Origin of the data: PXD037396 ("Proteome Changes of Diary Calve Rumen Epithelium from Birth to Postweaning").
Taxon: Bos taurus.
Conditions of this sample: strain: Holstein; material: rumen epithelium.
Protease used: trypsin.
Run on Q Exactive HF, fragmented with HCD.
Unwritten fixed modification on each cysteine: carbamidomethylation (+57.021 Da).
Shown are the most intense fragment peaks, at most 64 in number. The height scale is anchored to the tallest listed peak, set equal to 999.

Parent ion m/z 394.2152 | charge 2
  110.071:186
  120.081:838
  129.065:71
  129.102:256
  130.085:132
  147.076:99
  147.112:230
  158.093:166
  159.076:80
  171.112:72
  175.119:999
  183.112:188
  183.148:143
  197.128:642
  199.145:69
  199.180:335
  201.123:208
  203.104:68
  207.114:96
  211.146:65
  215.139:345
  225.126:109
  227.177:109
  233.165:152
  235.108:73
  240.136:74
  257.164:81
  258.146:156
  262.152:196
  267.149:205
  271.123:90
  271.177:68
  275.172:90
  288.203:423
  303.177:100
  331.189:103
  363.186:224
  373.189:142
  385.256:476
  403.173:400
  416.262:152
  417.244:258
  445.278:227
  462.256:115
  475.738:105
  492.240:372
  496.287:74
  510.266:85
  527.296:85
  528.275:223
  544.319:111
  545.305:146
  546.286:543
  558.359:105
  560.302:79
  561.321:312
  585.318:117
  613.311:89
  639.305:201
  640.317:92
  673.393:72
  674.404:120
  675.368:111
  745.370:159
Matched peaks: 175.12 [y(1)]; 303.18 [y(2)]; 546.29 [y(4)]; 129.07 [b(2)]; 613.31 [b(6)]; 158.09 [y(1)-NH3]; 585.32 [a(6)]
Peptide call: AGLGWQR
Reliability: 70%
Alternatives: LEEGALR (prob. 5%)
Another sequence also explains some of the peaks.
Neutral mass: 786.416 Da